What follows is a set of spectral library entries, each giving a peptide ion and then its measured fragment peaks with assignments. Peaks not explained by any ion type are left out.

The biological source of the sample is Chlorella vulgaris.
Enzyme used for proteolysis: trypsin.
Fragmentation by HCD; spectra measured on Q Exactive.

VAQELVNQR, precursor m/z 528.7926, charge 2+
101.0713 77 Q immonium
102.0553 15 E immonium
143.1178 58 a2
158.0926 10 y1-NH3
171.1127 35 b2
175.1190 41 y1
200.1029 29 internal AQ
230.1134 23 internal QE-CO
240.0979 19 internal QE-H2O
258.1086 25 internal QE
299.1703 19 b3
303.1781 17 y2
329.1446 11 internal AQE
371.1931 9 y6-NH3^2+
400.1893 14 y3-NH3
417.2192 63 y3
428.2164 11 b4
434.7353 67 y7-H2O^2+
516.2889 66 y4
629.3727 85 y5
741.3918 8 y6-NH3
758.4153 100 y6
886.4756 42 y7
957.5082 27 y8
Est. probability: 99%

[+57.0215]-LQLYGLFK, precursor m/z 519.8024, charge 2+
101.0713 6 Q immonium
120.0809 43 F immonium
129.1021 20 y1-H2O
130.0863 11 y1-NH3
136.0755 20 Y immonium
143.1178 100 a1
147.1127 14 y1
294.1809 18 y2
299.1711 11 b2
334.1755 11 internal LYG
412.2552 3 b3
464.2904 8 y4
627.3486 11 y5
740.4356 15 y6
851.4692 9 y7-NH3
868.4866 5 y7
Est. probability: 90%

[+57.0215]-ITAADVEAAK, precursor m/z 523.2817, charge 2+
102.0552 12 E immonium
129.1023 25 y1-H2O
130.0863 12 y1-NH3
143.1178 100 a1
147.1126 23 y1
171.1128 5 b1
200.1390 16 y2-H2O
201.1231 14 y2-NH3
218.1497 6 y2
244.1648 9 a2
254.1495 10 b2-H2O
258.1079 7 internal AAD
289.1874 9 y3
418.2298 5 y4
517.2999 8 y5
703.3599 8 y7
774.3983 21 y8
875.4426 18 y9
Est. probability: 90%

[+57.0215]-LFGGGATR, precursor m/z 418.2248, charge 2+
112.0871 1 R-NH3 immonium
120.0809 21 F immonium
143.1178 100 a1
158.0923 4 y1-NH3
172.0715 1 internal GGG
175.1189 13 y1
243.1086 2 internal GGGA
259.1396 4 y2-NH3
290.1859 20 a2
330.1765 1 y3-NH3
404.2245 2 y4
461.2455 7 y5
501.2406 3 y6-NH3
518.2678 57 y6
648.3122 2 y7-NH3
665.3359 33 y7
Est. probability: 90%